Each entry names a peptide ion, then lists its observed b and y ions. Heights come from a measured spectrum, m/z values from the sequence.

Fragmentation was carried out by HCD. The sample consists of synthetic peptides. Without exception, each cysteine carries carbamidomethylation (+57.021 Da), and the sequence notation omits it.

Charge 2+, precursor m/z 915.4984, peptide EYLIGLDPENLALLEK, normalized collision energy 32
147.113 42 y1
276.155 73 y2
293.113 999 b2
389.239 91 y3
406.197 554 b3
502.324 133 y4
513.795 65 y9 2+
519.281 38 b4
571.309 16 y10 2+
573.361 142 y5
576.303 85 b5
686.445 62 y6
689.387 16 b6
712.903 31 y13 2+
800.488 67 y7
804.414 9 b7
929.530 22 y8
1026.583 850 y9
1141.610 374 y10
1254.694 106 y11
1311.715 612 y12
1328.673 9 b12
1424.800 156 y13
1537.884 22 y14

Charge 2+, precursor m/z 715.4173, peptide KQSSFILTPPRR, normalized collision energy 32
175.119 999 y1
257.161 116 b2
344.193 96 b3
525.326 455 y4
543.825 58 y9 2+
587.341 74 y10 2+
626.373 203 y5
651.370 291 y11 2+
691.377 91 b6
739.457 183 y6
804.461 125 b7
852.541 104 y7
905.509 119 b8
999.610 86 y8
1086.642 60 y9
1173.674 183 y10
1255.716 243 b11
1301.732 65 y11

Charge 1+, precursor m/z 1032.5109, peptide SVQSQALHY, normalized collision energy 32
187.108 66 b2
315.166 204 b3
319.140 999 y2
402.198 86 b4
432.224 212 y3
503.261 178 y4
530.257 92 b5
601.294 402 b6
631.320 35 y5
714.378 80 b7
718.352 109 y6
846.410 42 y7
851.437 161 b8
945.479 7 y8

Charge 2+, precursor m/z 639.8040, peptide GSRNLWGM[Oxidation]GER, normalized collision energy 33
145.061 73 b2
175.119 999 y1
301.162 230 b3
304.162 41 y2
361.183 155 y3
415.205 111 b4
528.289 199 b5
565.240 223 y5
714.368 343 b6
751.319 314 y6
771.390 203 b7
864.403 98 y7
918.425 59 b8
978.446 135 y8
1104.489 142 b10

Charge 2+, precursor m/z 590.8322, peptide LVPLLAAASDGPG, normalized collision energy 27
173.092 999 y2
213.160 211 b2
230.114 420 y3
310.213 57 b3
345.140 151 y4
423.297 73 b4
432.173 296 y5
503.210 306 y6
536.381 124 b5
574.247 303 y7
607.418 202 b6
645.284 132 y8
678.455 124 b7
749.492 96 b8
758.368 67 y9
836.524 18 b9
951.551 11 b10
968.505 196 y11
1008.572 77 b11

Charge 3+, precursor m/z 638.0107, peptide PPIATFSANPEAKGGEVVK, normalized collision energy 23
147.113 362 y1
195.113 44 b2
246.181 118 y2
308.197 114 b3
345.250 61 y3
358.719 46 y7 2+
379.234 115 b4
394.237 426 y8 2+
480.282 60 b5
507.285 999 y10 2+
531.314 38 y5
564.306 140 y11 2+
588.335 712 y6
599.825 52 y12 2+
627.350 150 b6
643.341 115 y13 2+
714.382 119 b7
716.430 228 y7
716.875 216 y14 2+
767.399 306 y15 2+
784.391 196 b16 2+
785.419 271 b8
787.467 337 y8
802.918 385 y16 2+
833.925 248 b17 2+
859.460 319 y17 2+
883.460 387 b18 2+
899.462 690 b9
907.986 547 y18 2+
916.510 49 y9
1013.563 289 y10
1125.557 199 b11
1196.595 136 b12

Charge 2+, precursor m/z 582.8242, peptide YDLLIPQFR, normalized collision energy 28
175.119 11 y1
274.153 14 y4 2+
279.098 191 b2
322.187 7 y2
330.695 15 y5 2+
392.182 373 b3
443.779 11 y7 2+
450.246 8 y3
505.266 217 b4
547.299 999 y4
618.350 53 b5
660.383 389 y5
773.467 252 y6
886.551 132 y7
1001.578 53 y8

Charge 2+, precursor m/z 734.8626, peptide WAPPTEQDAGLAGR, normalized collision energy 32
175.119 24 y1
232.140 9 y2
258.124 26 b2
303.178 10 y3
355.176 4 b3
394.206 1 y8 2+
416.262 3 y4
473.283 13 y5
509.252 3 y10 2+
544.320 61 y6
557.778 134 y11 2+
606.304 999 y12 2+
641.823 4 y13 2+
659.347 27 y7
787.406 34 y8
916.448 31 y9
1017.496 41 y10
1114.549 106 y11
1211.601 59 y12
1282.639 5 y13

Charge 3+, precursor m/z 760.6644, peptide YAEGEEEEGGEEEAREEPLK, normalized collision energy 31
147.113 158 y1
235.108 811 b2
357.250 347 y3
364.150 167 b3
421.172 47 b4
421.740 33 y7 2+
486.292 34 y4
550.214 45 b5
550.783 50 y9 2+
615.304 36 y10 2+
643.815 87 y11 2+
672.326 538 y12 2+
736.847 322 y13 2+
771.436 36 y6
801.368 447 y14 2+
842.473 68 y7
865.889 556 y15 2+
930.411 195 y16 2+
958.921 999 y17 2+
971.516 52 y8
1023.443 852 y18 2+
1058.961 323 y19 2+
1100.558 53 y9
1286.622 33 y11
1343.644 108 y12
1472.686 34 y13

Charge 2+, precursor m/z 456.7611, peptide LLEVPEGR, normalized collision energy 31
175.119 42 y1
227.175 440 b2
229.622 95 y4 2+
232.140 209 y2
279.156 12 y5 2+
356.218 209 b3
361.183 19 y3
400.219 4 y7 2+
455.286 10 b4
458.236 825 y4
557.304 383 y5
686.347 999 y6
799.431 153 y7

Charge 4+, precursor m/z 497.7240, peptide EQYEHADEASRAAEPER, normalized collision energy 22
175.119 11 y1
201.111 13 y3 2+
258.108 13 b2
329.505 12 y9 3+
401.214 64 y3
458.236 74 y8 2+
480.227 168 y13 3+
486.880 15 b13 3+
523.241 236 y14 3+
558.276 94 y10 2+
577.596 999 y15 3+
615.789 67 y11 2+
651.308 50 y12 2+

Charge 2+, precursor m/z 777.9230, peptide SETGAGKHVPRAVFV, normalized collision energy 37
217.082 289 b2
265.155 82 y2
318.130 56 b3
375.151 64 b4
446.188 44 b5
462.774 97 y8 2+
555.333 41 y10 2+
560.797 48 b11 2+
591.361 59 y5
596.315 61 b12 2+
619.362 67 y12 2+
631.305 20 b7
645.849 106 b13 2+
669.886 139 y13 2+
688.414 999 y6
719.383 50 b14 2+
768.363 25 b8
787.482 466 y7
867.432 121 b9
924.541 844 y8
1052.636 112 y9
1109.658 261 y10
1180.695 96 y11
1237.716 153 y12
1338.764 76 y13

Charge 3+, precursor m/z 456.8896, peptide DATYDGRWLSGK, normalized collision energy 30
147.113 156 y1
187.071 370 b2
204.134 182 y2
288.119 51 b3
291.166 234 y3
402.230 522 y7 2+
404.250 33 y4
459.743 513 y8 2+
541.275 741 y9 2+
590.330 30 y5
591.799 999 y10 2+
627.317 35 y11 2+
746.431 26 y6
803.452 106 y7
918.479 301 y8
1081.542 33 y9